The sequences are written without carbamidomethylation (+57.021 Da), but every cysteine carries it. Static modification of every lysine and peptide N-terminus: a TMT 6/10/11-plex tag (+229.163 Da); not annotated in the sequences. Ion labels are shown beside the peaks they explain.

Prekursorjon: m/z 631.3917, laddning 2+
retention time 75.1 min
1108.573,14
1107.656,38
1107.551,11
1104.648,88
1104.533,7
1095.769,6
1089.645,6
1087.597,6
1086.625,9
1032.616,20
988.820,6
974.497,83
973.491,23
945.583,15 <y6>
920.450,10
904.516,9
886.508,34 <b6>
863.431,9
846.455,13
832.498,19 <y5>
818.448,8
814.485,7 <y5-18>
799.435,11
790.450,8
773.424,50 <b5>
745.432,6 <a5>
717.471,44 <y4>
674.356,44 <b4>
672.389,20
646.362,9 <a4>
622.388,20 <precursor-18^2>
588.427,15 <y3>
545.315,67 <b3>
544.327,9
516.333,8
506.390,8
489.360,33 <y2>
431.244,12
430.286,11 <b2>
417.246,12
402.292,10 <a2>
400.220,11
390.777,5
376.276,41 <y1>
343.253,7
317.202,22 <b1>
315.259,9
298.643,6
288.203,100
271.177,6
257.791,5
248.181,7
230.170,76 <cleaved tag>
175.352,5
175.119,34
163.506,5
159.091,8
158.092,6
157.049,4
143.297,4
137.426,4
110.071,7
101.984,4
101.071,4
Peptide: SLDEVIK (99%)
Modifications: only the fixed ones; Chemical formula: C51[13C]8H102N10[15N]2O17; Calculated mass: 1260.7695 Da; Precursor error: -0.5 ppm; Explained intensity: 43%; Protein: Aldehyde dehydrogenase domain-containing protein (ALDH1A1, A0ABI7Y9T4); Residues: 413-419
Likely interfering peptide: GSGIQWDLR (2+, m/z 630.85): y1 (175.12) | y2 (288.20) | b3 (431.24) | b4 (544.33) | b5 (672.39) | b7 (973.49)

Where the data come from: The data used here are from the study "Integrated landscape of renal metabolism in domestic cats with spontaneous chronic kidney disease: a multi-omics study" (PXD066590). Sampled organism(s): Felis catus. Proteins were digested with trypsin. MS instrument: Orbitrap Fusion Lumos.